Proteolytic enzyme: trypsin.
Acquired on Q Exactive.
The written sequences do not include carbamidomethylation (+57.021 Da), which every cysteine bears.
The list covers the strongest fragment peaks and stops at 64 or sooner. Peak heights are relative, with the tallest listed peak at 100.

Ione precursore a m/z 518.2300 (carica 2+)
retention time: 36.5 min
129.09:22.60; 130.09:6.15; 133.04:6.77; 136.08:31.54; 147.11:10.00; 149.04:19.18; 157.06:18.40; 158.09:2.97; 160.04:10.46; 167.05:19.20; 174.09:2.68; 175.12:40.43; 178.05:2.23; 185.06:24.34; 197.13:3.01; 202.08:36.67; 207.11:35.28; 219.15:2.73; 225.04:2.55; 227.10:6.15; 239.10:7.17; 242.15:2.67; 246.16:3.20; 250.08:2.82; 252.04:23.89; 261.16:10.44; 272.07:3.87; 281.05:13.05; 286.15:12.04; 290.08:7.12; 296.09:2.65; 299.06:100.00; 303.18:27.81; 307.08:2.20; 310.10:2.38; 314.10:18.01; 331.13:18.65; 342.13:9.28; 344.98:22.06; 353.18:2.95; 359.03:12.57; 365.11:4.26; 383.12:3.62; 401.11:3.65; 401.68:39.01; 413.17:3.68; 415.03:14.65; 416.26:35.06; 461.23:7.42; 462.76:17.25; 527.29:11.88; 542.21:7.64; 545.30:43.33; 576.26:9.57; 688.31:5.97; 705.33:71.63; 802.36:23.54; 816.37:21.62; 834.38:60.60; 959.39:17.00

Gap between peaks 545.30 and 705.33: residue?
The observed gap, 160.03, agrees with the residue mass of cysteine (C) with carbamidomethylation, 160.03.

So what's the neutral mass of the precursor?
Using (m/z − 1.00728) × 2, the mass is 1034.445 Da.

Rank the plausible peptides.
SNECELQR
Match confidence: confident

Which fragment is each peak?
175.12 (y1), 303.18 (y2), 416.26 (y3), 545.30 (y4), 705.33 (y5), 834.38 (y6), 202.08 (b2), 331.13 (b3), 158.09 (y1-NH3), 286.15 (y2-NH3), 527.29 (y4-H2O), 688.31 (y5-NH3), 816.37 (y6-H2O), 185.06 (b2-NH3), 314.10 (b3-NH3), 174.09 (a2), 242.15 (LQ internal), 272.07 (EC-H2O internal), 290.08 (EC internal), 133.04 (immonium C(cam))

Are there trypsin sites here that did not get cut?
No missed sites.

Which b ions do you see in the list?
b2 and b3.